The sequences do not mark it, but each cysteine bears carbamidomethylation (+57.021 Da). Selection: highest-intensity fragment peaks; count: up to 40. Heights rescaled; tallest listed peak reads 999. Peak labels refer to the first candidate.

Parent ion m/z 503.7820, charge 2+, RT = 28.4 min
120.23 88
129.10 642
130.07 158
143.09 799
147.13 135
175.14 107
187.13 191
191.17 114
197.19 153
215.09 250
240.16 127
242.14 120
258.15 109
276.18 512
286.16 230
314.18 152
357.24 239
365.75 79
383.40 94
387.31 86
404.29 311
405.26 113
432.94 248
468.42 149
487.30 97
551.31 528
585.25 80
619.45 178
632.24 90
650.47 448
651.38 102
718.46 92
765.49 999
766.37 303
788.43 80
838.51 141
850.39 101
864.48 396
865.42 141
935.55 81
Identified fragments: 120.23 Imm-F; 129.10 y1-H2O; 143.09 b2; 147.13 y1; 242.14 b3; 258.15 y2-H2O; 276.18 y2; 357.24 b4; 383.40 y6(2+); 387.31 y3-NH3; 404.29 y3; 405.26 y3+i; 432.94 y7(2+); 468.42 y8(2+); 551.31 y4; 585.25 b6-H2O; 650.47 y5; 651.38 y5+i; 765.49 y6; 766.37 y6+i; 864.48 y7; 865.42 y7+i; 935.55 y8
Assignment: AAVDVFKEK
Posterior probability: 0.99
Molecular formula: C46H75N11O14
Monoisotopic mass: 1005.5495 Da
Explained intensity: 74%
Protein match: Nucleotide-binding protein MSMEG_1165 (MSMEG_1165, A0QRM0)
Residues: 61-69
Taxon: Mycolicibacterium smegmatis

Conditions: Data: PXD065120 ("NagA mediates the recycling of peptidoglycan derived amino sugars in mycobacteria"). Species of origin: Mycolicibacterium smegmatis. Protease used: trypsin. Analysis was carried out on Orbitrap Fusion. Fragments were measured at unit resolution, so match them within 0.5 m/z.